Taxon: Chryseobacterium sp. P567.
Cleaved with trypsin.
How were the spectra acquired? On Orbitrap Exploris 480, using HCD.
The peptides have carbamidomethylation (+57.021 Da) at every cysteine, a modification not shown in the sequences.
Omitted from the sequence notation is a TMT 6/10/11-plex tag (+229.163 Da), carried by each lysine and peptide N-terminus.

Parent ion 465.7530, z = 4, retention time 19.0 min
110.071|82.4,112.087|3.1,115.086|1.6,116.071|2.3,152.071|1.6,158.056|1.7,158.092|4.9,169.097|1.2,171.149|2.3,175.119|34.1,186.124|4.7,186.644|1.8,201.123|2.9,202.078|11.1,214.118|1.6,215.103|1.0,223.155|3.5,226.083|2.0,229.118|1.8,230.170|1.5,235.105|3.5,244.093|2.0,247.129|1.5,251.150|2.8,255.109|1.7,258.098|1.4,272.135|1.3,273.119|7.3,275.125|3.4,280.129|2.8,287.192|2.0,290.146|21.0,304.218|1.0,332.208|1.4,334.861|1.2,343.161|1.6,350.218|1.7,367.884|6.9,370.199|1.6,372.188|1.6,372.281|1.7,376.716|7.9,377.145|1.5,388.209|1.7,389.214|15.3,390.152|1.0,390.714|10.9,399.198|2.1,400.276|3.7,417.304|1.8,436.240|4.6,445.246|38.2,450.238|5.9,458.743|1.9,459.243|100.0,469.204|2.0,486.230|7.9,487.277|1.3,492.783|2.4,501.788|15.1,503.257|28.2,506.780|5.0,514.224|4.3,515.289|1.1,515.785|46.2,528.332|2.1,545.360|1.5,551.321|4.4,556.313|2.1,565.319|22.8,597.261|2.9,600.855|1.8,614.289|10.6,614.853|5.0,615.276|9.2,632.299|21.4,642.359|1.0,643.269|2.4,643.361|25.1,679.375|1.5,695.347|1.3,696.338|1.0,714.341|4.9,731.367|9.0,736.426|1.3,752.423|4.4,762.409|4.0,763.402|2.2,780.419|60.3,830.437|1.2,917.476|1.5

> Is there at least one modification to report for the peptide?
No modification to report.

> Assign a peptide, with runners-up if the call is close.
GIQDHHIVVENVDR (firm, 99%)

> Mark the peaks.
- 459.243: b6^2
- 110.071: imm. H
- 780.419: b5
- 515.785: b7^2
- 175.119: y1
- 503.257: y4
- 643.361: b4
- 565.319: b8^2
- 632.299: y5
- 290.146: y2
- 389.214: y3
- 390.714: b5^2
- 614.289: y5-18
- 615.276: y5-17
- 731.367: y6
- 486.230: y4-17
- 273.119: y2-17
- 450.238: b6-18^2
- 614.853: b9^2
- 506.780: b7-18^2
- 158.092: y1-17
- 714.341: y6-17
- 186.124: internal-NV-28
- 752.423: a5
- 762.409: b5-18
- 400.276: b2
- 223.155: internal-HI-28
- 275.125: internal-HH
- 112.087: imm. R-17
- 201.123: internal-VE-28
- 251.150: internal-HI
- 528.332: b3
- 556.313: b8-18^2
- 287.192: b1
- 244.093: internal-QD
- 229.118: internal-VE
- 372.281: a2
- 388.209: internal-HHI
- 350.218: internal-HIV
- 343.161: internal-VEN
- 214.118: internal-NV
- 372.188: y3-17
- 247.129: internal-HH-28
- 917.476: b6
- 230.170: whole tag
- 679.375: b10^2
- 487.277: internal-HHIV
- 272.135: y2-18
- 830.437: y7
- 215.103: internal-VD
- 390.152: internal-DHH

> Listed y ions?
y1, y2, y3, y4, y5, y6 and y7.